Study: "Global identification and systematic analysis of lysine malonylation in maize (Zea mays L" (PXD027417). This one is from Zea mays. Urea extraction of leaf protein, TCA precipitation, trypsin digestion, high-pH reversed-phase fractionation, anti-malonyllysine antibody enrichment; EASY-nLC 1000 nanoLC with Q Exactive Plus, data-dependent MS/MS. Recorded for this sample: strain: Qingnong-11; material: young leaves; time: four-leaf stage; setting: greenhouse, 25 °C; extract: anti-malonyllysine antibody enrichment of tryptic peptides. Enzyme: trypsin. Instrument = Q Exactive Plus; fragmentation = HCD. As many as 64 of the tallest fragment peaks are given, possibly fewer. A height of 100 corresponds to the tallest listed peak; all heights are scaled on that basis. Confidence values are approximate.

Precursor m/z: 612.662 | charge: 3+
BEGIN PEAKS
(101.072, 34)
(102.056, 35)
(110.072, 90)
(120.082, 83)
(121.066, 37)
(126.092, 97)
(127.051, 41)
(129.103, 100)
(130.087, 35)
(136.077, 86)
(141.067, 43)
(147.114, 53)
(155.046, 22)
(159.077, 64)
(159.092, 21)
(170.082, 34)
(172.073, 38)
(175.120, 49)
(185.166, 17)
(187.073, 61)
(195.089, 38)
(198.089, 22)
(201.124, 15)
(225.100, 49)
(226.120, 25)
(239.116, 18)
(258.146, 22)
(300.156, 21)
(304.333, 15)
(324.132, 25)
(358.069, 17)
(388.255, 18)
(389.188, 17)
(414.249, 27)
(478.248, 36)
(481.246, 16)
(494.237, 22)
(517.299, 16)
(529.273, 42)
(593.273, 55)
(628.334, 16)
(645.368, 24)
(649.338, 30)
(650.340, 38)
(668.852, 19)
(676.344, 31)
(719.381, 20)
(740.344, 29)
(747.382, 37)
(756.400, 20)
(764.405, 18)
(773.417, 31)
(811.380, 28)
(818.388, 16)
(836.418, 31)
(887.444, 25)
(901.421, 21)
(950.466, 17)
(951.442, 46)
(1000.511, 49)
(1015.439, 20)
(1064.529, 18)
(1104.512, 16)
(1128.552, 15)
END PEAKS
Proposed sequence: GEIVTHAQNLQQELQK, almost certain
Modified residues: none
Molecular formula: C78H130N24O27
Calculated mass: 1834.9537 Da
Intensity explained: 33%
Backbone bonds with an ion: 11 of 15
Residues the ladder does not order: G1-E2, H6-Q8, L14-Q15
Peak assignments:
mz,ion
101.072,Imm-Q
102.056,Imm-E
110.072,Imm-H
129.103,y1-H2O
130.087,y1-NH3
147.114,y1
159.077,a2
187.073,b2
258.146,y2-NH3
300.156,b3
388.255,y3
517.299,y4
628.334,y5-NH3
645.368,y5
668.852,y11 2+
719.381,y12 2+
756.400,y6-NH3
773.417,y6
836.418,b8
950.466,b9